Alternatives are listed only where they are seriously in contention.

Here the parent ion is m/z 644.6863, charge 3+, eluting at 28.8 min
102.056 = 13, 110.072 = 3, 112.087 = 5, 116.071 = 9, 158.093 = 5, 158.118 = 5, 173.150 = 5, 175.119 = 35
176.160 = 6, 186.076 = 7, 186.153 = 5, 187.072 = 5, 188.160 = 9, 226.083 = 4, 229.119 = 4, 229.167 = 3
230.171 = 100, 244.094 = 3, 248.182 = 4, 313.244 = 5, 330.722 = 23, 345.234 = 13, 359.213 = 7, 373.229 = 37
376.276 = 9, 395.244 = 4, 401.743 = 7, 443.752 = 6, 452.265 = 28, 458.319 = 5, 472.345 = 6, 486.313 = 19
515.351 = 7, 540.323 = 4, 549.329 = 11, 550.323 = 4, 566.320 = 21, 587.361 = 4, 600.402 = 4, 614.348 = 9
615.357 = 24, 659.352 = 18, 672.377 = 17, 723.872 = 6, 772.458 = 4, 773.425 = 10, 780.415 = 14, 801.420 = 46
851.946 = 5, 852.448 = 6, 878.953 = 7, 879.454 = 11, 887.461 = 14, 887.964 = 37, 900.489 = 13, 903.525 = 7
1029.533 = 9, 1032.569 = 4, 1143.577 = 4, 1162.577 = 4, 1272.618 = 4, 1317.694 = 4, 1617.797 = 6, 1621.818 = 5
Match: (tmt)-E(me)LEGEVENEQK(tmt)R
Confidence: 90%
Alternative assignments: none
Modifications: a TMT 6/10/11-plex tag on the N-terminus, methylation on E1 and a TMT 6/10/11-plex tag on K11 | Molecular formula: C76[13C]8H140N20[15N]2O29 | Mass error: +0.3 ppm | Explained intensity: 71% | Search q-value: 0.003 | Order taken from the database: Q10-K11
Marked peaks:
102.056 = 13 = imm(E), 110.072 = 3 = ?, 112.087 = 5 = imm(R-NH3), 116.071 = 9 = ?, 158.093 = 5 = y1-NH3, 158.118 = 5 = ?, 173.150 = 5 = ?, 175.119 = 35 = y1
176.160 = 6 = ?, 186.076 = 7 = ?, 186.153 = 5 = ?, 187.072 = 5 = internal-EG, 188.160 = 9 = ?, 226.083 = 4 = internal-EN-H2O, 229.119 = 4 = internal-EV, 229.167 = 3 = ?
230.171 = 100 = tag ion, 244.094 = 3 = internal-EN, 248.182 = 4 = ?, 313.244 = 5 = ?, 330.722 = 23 = y3++, 345.234 = 13 = a1, 359.213 = 7 = ?, 373.229 = 37 = b1
376.276 = 9 = ?, 395.244 = 4 = y4++, 401.743 = 7 = ?, 443.752 = 6 = y5-NH3++, 452.265 = 28 = y5++, 458.319 = 5 = a2, 472.345 = 6 = ?, 486.313 = 19 = b2
515.351 = 7 = y2-NH3, 540.323 = 4 = ?, 549.329 = 11 = ?, 550.323 = 4 = ?, 566.320 = 21 = y7++, 587.361 = 4 = a3, 600.402 = 4 = ?, 614.348 = 9 = ?
615.357 = 24 = b3, 659.352 = 18 = y9++, 672.377 = 17 = b4, 723.872 = 6 = y10++, 772.458 = 4 = y4-NH3, 773.425 = 10 = a5, 780.415 = 14 = y11++, 801.420 = 46 = b5
851.946 = 5 = ?, 852.448 = 6 = ?, 878.953 = 7 = ?, 879.454 = 11 = ?, 887.461 = 14 = ?, 887.964 = 37 = ?, 900.489 = 13 = b6, 903.525 = 7 = y5
1029.533 = 9 = b7, 1032.569 = 4 = y6, 1143.577 = 4 = b8, 1162.577 = 4 = ?, 1272.618 = 4 = b9, 1317.694 = 4 = y9, 1617.797 = 6 = ?, 1621.818 = 5 = ?

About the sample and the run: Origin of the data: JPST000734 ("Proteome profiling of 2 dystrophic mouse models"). Organism of origin: Mus musculus. Experimental condition: strain: C57BL/6 background; material: tibialis anterior muscle; health: mixed: healthy and Duchenne muscular dystrophy models; time: 16 weeks of age; multiplexed genotypes: wild type, mdx, mdx52 (3 mice each); fraction: IEF fraction 56. The proteins were cleaved with trypsin. Peptides were fragmented with HCD and the spectra were recorded on Q Exactive.